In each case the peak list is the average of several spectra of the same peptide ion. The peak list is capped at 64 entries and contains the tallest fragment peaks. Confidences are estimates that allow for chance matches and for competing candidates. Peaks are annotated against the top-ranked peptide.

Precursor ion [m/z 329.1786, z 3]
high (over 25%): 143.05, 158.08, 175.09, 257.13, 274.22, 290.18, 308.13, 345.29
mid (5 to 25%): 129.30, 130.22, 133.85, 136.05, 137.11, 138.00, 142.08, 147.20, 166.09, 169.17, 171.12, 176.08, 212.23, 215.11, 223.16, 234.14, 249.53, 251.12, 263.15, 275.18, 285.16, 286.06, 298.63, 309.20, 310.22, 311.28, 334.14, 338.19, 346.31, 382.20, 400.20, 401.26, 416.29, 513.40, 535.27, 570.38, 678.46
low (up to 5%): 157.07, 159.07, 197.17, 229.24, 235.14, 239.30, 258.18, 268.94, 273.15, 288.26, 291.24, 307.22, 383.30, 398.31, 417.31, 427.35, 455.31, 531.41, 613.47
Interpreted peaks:
- 175.09: y1 +R
- 274.22: y2 +V
- 345.29: y3 +A
- 416.29: y4 +A
- 531.41: y5 +D
- 678.46: y6 +F
- 171.12: b2 +GL
- 308.13: b3 +H
- 455.31: b4 +F
- 570.38: b5 +D
- 158.08: y1-NH3
- 290.18: b3-H2O
- 143.05: a2
- 257.13: y5-H2O²⁺ or y2-NH3
- 417.31: y4 13C
Possible sequences:
- GLHFDAAVR, probability 0.99
Modifications: none
Calculated monoisotopic mass: 984.5141 Da
Bond coverage: 7 of 8
Order not fixed by the main ion series: G1-L2

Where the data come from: The sample material stems from Zea mays. Tandem mass spectra were obtained by HCD. MS2 resolution: low (0.5 m/z tolerance).